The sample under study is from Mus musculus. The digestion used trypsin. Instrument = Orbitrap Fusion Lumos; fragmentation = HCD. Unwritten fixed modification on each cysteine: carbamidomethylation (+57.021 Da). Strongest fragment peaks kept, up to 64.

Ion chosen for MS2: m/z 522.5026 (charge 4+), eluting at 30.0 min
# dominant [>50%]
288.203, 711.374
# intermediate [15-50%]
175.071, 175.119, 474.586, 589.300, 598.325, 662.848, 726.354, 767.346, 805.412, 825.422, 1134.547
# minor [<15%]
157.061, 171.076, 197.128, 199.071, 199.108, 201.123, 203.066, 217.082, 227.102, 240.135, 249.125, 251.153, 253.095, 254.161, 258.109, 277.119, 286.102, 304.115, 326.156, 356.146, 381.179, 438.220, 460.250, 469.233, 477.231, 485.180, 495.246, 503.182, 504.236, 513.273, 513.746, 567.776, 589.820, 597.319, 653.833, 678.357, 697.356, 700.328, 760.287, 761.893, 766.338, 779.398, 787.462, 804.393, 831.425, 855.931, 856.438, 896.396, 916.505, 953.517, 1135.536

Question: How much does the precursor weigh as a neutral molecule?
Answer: 2085.981 Da, i.e. (m/z − 1.00728) × 4.

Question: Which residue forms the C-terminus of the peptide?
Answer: That is arginine (R).

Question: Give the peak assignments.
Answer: 157.061 (b2-H2O); 175.071 (b2); 175.119 (y1); 199.071 (DT-H2O internal); 199.108 (TP internal); 203.066 (SD internal); 217.082 (DT internal); 227.102 (PE internal); 286.102 (SDT-H2O internal); 288.203 (y2); 304.115 (SDT internal); 356.146 (PEE internal); 460.250 (y4); 469.233 (PEEL internal); 474.586 (y12^3); 589.300 (y5); 598.325 (y10^2); 662.848 (y11^2); 711.374 (y12^2); 726.354 (y6); 761.893 (y13^2); 805.412 (y14^2); 825.422 (y7); 855.931 (y15^2); 856.438 (y15^2 13C); 953.517 (y8)

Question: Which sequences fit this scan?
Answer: SSSDTSTPEELKVHEGDLR [99%]